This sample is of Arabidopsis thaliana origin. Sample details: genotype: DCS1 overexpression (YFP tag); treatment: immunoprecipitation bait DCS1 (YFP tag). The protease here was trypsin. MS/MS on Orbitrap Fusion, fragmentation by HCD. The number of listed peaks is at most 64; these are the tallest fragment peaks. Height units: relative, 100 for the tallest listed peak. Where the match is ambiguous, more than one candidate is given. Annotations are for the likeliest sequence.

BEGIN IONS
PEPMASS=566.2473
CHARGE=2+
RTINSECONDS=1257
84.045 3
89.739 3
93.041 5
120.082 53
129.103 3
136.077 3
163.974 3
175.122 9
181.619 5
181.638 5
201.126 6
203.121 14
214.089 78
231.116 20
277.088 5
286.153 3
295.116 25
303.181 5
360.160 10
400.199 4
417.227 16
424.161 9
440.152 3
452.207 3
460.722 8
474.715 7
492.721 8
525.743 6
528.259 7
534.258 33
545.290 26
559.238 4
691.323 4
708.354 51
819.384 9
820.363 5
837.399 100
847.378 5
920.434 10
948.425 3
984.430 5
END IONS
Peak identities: {"y1": 175.122, "y2": 303.181, "y3": 417.227, "y4": 545.290, "y5": 708.354, "y6": 837.399, "y7": 984.430, "y7²⁺": 492.721, "b2": 295.116, "b3": 424.161, "y2-NH3": 286.153, "y3-NH3": 400.199, "y4-NH3": 528.259, "y5-NH3": 691.323, "y6-H2O": 819.384, "y7-CH4SO": 920.434, "y7-CH4SO²⁺": 460.722, "b2-CH4SO": 231.116, "b3-CH4SO": 360.160, "precursor-CH4SO²⁺": 534.258, "int M[+15.9949]E": 277.088, "imm E-H2O": 84.045, "imm F": 120.082, "imm Y": 136.077}
Possible identities:
1. FM[+15.9949]EYQNQR - 0.99
Chemical formula: C48H70N14O16S; Share of listed intensity explained: 73%; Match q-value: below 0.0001; Neutral mass: 1130.480 Da; Order taken from the database: none